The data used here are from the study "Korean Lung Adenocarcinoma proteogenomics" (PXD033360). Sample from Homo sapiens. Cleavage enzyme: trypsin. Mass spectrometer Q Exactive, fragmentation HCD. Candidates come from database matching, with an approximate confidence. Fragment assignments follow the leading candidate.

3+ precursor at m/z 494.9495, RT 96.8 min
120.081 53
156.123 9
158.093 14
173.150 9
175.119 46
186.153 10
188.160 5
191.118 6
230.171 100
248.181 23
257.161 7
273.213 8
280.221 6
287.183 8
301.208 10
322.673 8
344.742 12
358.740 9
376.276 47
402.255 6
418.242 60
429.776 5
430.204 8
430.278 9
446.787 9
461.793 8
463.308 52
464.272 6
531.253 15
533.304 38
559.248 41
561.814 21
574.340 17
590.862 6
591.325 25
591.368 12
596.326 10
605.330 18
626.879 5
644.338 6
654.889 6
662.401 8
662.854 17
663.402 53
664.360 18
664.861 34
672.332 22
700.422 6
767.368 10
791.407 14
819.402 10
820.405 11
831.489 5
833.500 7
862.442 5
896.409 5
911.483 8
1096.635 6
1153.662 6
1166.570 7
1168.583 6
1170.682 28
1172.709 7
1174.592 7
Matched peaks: 175.12 is y1+, 418.24 is y4+, 767.37 is y7+, 896.41 is y8+, 358.74 is b2++, 402.26 is b3++, 533.30 is b5++, 561.81 is b6++, 605.33 is b7++, 158.09 is y1-NH3+, 257.16 is y2-NH3+, 596.33 is b7-H2O++, 120.08 is imm F, 230.17 is whole tag
Best match: (tmt)-K(tmt)ESFDGSVR
Confidence in the match: 0.99
Chemical formula: C59[13C]8H109N15[15N]2O20 | Calculated mass: 1481.8244 Da | Mass error: +1.5 ppm | Share of listed intensity explained: 37% | Species: Homo sapiens | Precursor neutral mass: 1481.827 Da | Residues the ladder does not order: F4-D5